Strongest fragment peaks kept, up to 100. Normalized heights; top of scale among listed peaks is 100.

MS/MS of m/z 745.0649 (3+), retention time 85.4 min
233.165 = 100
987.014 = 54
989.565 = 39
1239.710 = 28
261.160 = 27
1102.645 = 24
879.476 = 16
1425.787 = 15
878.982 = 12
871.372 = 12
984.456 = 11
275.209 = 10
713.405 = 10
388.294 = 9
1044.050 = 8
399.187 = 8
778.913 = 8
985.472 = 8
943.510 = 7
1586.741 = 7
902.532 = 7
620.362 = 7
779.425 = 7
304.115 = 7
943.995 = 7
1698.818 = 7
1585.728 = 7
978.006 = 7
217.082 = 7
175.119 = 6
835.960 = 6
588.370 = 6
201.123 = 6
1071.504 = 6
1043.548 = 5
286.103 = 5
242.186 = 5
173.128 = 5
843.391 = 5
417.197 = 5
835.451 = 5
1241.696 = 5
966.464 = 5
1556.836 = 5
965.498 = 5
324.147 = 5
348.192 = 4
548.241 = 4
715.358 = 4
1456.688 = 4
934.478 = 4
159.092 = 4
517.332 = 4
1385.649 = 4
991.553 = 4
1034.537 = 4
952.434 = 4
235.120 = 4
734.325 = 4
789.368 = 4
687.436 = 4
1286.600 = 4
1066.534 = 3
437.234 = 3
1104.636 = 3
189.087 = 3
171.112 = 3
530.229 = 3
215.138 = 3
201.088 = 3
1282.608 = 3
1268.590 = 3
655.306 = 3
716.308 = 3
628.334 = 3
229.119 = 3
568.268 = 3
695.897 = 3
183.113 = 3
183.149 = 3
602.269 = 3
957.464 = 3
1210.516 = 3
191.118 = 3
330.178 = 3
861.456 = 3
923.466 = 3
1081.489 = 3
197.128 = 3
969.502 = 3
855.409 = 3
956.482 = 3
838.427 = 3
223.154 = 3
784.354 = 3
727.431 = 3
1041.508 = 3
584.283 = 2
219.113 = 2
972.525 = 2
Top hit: FLSESLMWHISSQVAELKK (prob. 0.99)
Elemental formula: C102H161N25O29S
Precursor mass error: +5.2 ppm
Explained intensity: 70%
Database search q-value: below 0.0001
Observed mass: 2232.173 Da
Interpreted peaks:
ion	m/z
y(2)	275.209
y(3)	388.294
y(4)	517.332
y(5)	588.370
y(6)	687.436
y(8)	902.532
y(9)	989.565
y(10)	1102.645
y(11)	1239.710
y(11)^2	620.362
y(12)	1425.787
y(12)^2	713.405
y(13)	1556.836
y(13)^2	778.913
y(14)^2	835.451
y(15)^2	878.982
y(16)^2	943.510
y(17)^2	987.014
y(18)^2	1043.548
b(2)	261.160
b(3)	348.192
b(18)^2	1044.050
y(9)-NH3	972.525
y(16)-H2O^2	934.478
y(17)-H2O^2	978.006
y(18)-H2O^2	1034.537
b(3)-H2O	330.178
b(15)-H2O	1698.818
a(2)	233.165
int VA	171.112
int LS-CO	173.128
int LS-H2O	183.113
int SE-CO	189.087
int AE	201.088
int LS	201.123
int SE	217.082
int LK	242.186
int SES-H2O	286.103
int SES	304.115
int WH	324.147
int LSES	417.197
int LMWH	568.268
immonium W	159.092
y(14)^2+i	835.960
y(15)^2+i	879.476

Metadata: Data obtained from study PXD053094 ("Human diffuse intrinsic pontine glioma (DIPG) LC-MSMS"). The specimen is from Homo sapiens. Whole-cell lysates of DIPG cells immunoprecipitated with anti-Flag affinity gel, eluates run on SDS-PAGE, Coomassie-stained bands excised, in-gel digested and analysed by LC-MS/MS on a Q Exactive HF; database search against human UniProt at 1% FDR. The sample: material: anti-Flag immunoprecipitate from whole-cell lysate; extract: Flag affinity pull-down, SDS-PAGE gel bands. Proteins were proteolysed with trypsin. Spectra were recorded on Q Exactive HF using HCD fragmentation.